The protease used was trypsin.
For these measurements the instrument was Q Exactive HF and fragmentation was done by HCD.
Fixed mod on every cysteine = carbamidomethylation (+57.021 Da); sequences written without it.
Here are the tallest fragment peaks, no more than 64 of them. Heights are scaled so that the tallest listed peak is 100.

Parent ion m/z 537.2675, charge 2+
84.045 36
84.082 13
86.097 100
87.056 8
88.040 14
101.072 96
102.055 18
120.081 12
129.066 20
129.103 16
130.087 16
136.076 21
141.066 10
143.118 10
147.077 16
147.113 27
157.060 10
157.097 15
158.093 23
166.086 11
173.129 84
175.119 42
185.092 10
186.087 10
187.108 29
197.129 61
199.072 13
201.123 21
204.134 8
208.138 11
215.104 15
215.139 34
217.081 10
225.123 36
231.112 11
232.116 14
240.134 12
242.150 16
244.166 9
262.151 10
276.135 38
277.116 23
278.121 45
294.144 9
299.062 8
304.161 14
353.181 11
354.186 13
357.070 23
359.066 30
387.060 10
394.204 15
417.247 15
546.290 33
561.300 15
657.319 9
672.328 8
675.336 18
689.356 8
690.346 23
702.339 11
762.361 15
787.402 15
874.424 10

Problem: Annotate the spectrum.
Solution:
175.119 → y(1) +R
304.161 → y(2) +E
417.247 → y(3) +L
546.290 → y(4) +E
675.336 → y(5) +E
762.361 → y(6) +S
225.123 → b(2) +(pyro)-QL
158.093 → y(1)-NH3
657.319 → y(5)-H2O
294.144 → b(3)-H2O
84.045 → a(1)
197.129 → a(2)
86.097 → immonium L/I
101.072 → immonium Q
102.055 → immonium E

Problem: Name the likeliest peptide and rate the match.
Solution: (pyro)-QLSSEELER
Posterior probability: 0.99
Alternative assignments: none

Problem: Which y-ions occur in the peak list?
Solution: y1, y2, y3, y4, y5 and y6.

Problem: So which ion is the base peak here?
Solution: m/z 86.097 is assigned as immonium L/I, that is, the immonium ion of leucine or isoleucine.